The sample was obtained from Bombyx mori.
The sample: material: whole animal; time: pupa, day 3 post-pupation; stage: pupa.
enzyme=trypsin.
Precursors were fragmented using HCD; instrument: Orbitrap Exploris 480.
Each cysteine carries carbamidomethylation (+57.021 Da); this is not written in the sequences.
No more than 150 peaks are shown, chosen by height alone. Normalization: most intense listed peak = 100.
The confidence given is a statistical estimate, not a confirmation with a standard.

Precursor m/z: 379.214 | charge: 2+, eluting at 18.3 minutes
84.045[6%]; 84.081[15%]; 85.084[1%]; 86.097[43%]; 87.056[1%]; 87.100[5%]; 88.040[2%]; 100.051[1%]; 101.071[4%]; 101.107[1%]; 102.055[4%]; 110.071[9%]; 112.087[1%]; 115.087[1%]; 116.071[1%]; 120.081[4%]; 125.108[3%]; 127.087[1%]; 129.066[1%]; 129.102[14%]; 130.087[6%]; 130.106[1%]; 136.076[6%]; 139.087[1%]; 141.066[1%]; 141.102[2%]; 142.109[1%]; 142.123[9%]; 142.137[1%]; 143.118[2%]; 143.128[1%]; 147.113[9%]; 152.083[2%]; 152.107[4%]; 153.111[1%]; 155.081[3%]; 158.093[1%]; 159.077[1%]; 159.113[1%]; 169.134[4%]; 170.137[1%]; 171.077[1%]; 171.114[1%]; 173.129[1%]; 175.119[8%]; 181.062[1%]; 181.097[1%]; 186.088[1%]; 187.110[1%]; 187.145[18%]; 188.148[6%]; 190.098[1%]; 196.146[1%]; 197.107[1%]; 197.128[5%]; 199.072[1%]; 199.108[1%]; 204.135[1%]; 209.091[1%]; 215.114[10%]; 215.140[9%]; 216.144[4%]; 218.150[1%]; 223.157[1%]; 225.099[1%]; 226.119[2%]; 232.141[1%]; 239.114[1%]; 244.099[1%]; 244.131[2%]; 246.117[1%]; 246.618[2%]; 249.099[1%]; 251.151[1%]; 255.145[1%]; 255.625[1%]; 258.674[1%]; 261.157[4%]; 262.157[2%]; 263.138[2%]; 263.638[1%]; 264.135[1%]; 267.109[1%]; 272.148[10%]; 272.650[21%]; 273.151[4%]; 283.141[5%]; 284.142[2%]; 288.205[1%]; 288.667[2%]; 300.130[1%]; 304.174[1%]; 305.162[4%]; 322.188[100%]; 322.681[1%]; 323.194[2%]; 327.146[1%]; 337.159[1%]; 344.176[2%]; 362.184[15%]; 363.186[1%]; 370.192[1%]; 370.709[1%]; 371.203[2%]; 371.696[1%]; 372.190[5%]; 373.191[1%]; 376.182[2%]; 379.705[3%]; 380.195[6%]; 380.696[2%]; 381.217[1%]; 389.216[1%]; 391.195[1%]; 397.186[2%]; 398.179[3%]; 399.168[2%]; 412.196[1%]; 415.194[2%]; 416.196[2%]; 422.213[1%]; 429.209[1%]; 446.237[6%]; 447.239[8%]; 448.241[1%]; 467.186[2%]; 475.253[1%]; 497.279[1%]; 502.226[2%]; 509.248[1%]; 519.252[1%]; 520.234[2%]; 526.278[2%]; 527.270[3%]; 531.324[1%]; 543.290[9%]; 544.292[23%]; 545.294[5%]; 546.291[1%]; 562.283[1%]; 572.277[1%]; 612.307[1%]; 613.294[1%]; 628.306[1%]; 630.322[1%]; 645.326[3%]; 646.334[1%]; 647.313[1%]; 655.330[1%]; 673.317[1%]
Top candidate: LTPGQNK [95%]
PTMs: none
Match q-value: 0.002
Protein's organism: Bombyx mori
Observed mass: 756.413 Da
Assignments: 84.05 [Q-NH3 immonium]; 84.08 [K-NH3 immonium]; 85.08 [K-NH3 immonium isotope]; 86.10 [L/I immonium]; 87.06 [N immonium]; 87.10 [L/I immonium isotope]; 101.07 [Q immonium]; 101.11 [K immonium]; 129.10 [y1-H2O]; 130.09 [y1-NH3]; 130.11 [y1-H2O isotope]; 147.11 [y1]; 187.15 [a2]; 188.15 [a2 isotope]; 197.13 [b2-H2O]; 215.14 [b2]; 244.13 [y2-NH3]; 261.16 [y2]; 262.16 [y2 isotope]; 272.15 [y5++]; 283.14 [internal PGQ]; 300.13 [internal GQN]; 371.20 [y3-H2O]; 372.19 [y3-NH3]; 373.19 [y3-NH3 isotope]; 389.22 [y3]; 397.19 [internal PGQN]; 429.21 [y4-NH3]; 446.24 [y4]; 543.29 [y5]